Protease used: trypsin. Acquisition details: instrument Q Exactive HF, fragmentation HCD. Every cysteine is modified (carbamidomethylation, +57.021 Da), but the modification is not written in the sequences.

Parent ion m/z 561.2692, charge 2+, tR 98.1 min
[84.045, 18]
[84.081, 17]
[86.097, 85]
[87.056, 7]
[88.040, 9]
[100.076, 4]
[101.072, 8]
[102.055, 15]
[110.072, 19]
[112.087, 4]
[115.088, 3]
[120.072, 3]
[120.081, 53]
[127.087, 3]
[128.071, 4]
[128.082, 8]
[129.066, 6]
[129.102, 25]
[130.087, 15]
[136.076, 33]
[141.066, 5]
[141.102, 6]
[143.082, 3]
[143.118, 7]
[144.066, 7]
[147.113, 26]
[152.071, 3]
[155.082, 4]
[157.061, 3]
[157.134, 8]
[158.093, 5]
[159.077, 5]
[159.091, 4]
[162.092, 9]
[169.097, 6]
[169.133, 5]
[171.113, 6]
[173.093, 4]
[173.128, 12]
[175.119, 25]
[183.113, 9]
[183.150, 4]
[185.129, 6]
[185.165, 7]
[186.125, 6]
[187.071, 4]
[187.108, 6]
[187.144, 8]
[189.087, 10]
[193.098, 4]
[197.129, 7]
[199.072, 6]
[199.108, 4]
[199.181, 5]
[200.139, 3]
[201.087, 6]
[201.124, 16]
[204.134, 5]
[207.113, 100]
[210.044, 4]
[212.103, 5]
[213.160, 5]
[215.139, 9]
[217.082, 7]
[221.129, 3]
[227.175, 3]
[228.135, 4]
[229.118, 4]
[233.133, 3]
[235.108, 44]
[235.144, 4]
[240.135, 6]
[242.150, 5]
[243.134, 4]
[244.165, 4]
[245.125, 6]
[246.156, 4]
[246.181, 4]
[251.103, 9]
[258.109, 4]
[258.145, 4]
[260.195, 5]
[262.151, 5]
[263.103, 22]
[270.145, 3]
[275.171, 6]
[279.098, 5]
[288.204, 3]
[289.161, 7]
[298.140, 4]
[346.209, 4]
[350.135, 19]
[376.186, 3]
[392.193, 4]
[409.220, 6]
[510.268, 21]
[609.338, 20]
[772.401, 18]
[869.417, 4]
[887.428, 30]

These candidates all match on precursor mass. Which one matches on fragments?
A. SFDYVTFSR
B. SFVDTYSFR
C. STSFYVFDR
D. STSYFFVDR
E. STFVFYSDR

Choice A (SFDYVTFSR).

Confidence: secure
Fragment matches:
- imm(D), 88.040
- imm(R-NH3), 112.087
- imm(F), 120.081
- imm(Y), 136.076
- y1-NH3, 158.093
- y1, 175.119
- a2, 207.113
- b2, 235.108
- y2-NH3, 245.125
- y2, 262.151
- b3, 350.135
- y3-NH3, 392.193
- y3, 409.220
- y4, 510.268
- y5, 609.338
- y6, 772.401
- y7-H2O, 869.417
- y7, 887.428